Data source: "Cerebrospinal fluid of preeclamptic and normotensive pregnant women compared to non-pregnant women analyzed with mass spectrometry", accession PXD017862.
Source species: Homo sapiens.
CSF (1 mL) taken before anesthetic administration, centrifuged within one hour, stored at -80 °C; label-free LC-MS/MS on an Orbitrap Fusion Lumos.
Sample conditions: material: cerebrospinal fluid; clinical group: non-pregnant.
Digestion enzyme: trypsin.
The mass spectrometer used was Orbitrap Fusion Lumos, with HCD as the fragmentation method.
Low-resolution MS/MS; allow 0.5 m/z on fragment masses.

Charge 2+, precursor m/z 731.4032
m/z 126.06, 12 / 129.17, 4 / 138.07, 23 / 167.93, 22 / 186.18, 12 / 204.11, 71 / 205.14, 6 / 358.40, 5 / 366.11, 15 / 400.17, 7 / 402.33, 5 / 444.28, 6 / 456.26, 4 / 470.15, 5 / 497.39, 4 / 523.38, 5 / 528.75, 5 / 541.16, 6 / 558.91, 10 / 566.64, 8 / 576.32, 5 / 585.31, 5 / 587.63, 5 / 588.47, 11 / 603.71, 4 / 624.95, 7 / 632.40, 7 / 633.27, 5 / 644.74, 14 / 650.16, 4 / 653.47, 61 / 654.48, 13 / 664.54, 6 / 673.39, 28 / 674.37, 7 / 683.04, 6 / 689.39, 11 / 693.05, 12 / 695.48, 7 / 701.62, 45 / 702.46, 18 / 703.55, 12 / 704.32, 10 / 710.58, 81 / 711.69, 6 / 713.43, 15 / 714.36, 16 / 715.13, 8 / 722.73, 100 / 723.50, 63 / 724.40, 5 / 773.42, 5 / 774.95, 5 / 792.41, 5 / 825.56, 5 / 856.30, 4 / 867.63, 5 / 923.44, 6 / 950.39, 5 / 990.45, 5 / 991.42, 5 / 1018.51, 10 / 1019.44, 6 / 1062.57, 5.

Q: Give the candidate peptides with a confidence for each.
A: MRRPPGGGRPQPR
Confidence in the match: 99%

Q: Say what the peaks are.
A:
y3: 400.17
b3: 444.28
y4: 497.39
b4-H2O: 523.38
b12++: 644.74
y5: 653.47
y5 iso1: 654.48
b6: 695.48
y6: 710.58
y6 iso1: 711.69
p-H2O++: 722.73
b8-NH3: 792.41
y10: 1018.51
y10 iso1: 1019.44
b10: 1062.57

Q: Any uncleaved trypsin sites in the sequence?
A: Cleavage did not occur after R2; the total is 1.

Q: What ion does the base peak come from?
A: For m/z 722.73, the assignment is p-H2O++: the whole peptide after loss of water.

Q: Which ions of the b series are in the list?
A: b3, b6, b10 and b12.